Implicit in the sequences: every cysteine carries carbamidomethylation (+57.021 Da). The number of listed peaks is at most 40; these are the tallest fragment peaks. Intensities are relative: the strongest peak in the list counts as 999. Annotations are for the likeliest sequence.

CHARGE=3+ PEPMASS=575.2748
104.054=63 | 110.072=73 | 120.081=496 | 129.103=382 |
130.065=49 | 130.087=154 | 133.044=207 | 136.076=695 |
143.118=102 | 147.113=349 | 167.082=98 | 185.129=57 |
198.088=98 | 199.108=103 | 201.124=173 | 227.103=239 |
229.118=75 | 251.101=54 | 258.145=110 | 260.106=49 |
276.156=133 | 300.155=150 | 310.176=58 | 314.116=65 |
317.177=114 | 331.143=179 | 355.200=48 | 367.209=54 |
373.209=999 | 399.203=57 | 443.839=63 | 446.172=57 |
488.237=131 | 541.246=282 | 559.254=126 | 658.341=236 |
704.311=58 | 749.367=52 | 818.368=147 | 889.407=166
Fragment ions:
- 147.113: y1 +K
- 276.156: y2 +E
- 373.209: y3 +P
- 488.237: y4 +D
- 658.341: y6 +GI
- 818.368: y7 +C
- 889.407: y8 +A
- 260.106: b2 +QM
- 331.143: b3 +A
- 559.254: b5 +LD
- 129.103: y1-H2O
- 130.087: y1-NH3
- 258.145: y2-H2O
- 355.200: y3-H2O
- 314.116: b3-NH3
- 541.246: b5-H2O
- 704.311: b6-H2O
- 185.129: int(AL)
- 199.108: int(PE-CO)
- 201.124: int(LD-CO)
- 227.103: int(PE)
- 229.118: int(LD)
- 300.155: int(ALD)
- 446.172: int(CGID)
- 104.054: imm M
- 133.044: imm C(cam)
- 136.076: imm Y
Match: QMALDYLACGIDPEK
Reliability: 99%
Monoisotopic mass: 1722.7957 Da
Precursor mass error: +4.0 ppm
Explained intensity: 80%
Bond coverage: 10 of 14
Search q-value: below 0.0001
Protein: Tryptophan--tRNA ligase (trpS, A0AA87NTC5)
Residues whose order the peaks leave open: Q1-M2, L4-D5, Y6-L7, G10-I11

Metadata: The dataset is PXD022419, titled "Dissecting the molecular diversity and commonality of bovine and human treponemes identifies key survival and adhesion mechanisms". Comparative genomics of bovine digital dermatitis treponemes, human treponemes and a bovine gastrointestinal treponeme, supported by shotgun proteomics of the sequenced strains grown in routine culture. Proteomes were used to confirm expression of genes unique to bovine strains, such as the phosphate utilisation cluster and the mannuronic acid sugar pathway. Sample details: material: cell pellet. Digestion enzyme: trypsin. What were the spectra measured on? Q Exactive.